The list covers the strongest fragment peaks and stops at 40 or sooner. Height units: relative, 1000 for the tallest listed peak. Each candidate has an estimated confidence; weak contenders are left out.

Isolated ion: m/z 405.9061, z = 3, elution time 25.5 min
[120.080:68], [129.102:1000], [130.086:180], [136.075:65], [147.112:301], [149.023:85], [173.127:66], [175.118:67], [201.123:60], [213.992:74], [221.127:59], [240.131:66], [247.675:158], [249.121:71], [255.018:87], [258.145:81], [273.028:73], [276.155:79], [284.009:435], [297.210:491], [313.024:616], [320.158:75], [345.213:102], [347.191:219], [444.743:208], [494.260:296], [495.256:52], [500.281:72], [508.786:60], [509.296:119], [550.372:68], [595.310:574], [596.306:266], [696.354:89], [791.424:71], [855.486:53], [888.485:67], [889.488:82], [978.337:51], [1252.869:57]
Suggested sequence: AKKPPVTFAEK - near certain, 99%
Modified residues: none
Formula: C57H94N14O15
Theoretical neutral mass: 1214.7023 Da
Error: -4.8 ppm
Matched intensity: 50%
Bonds covered: 8 of 10
From protein: Tripartite motif-containing protein 29 (TRIM29, Q14134)
Location: 114-124
Measured neutral mass: 1214.696 Da
Interpreted peaks:
120.080 → immonium F
129.102 → y(1)-H2O
130.086 → y(1)-NH3
147.112 → y(1)
258.145 → y(2)-H2O
276.155 → y(2)
320.158 → int. TFA
347.191 → y(3)
444.743 → y(8)++
494.260 → y(4)
500.281 → y(9)-NH3++
508.786 → y(9)++
595.310 → y(5)
791.424 → y(7)
888.485 → y(8)

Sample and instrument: Species sampled: Homo sapiens. Fragmentation type: HCD.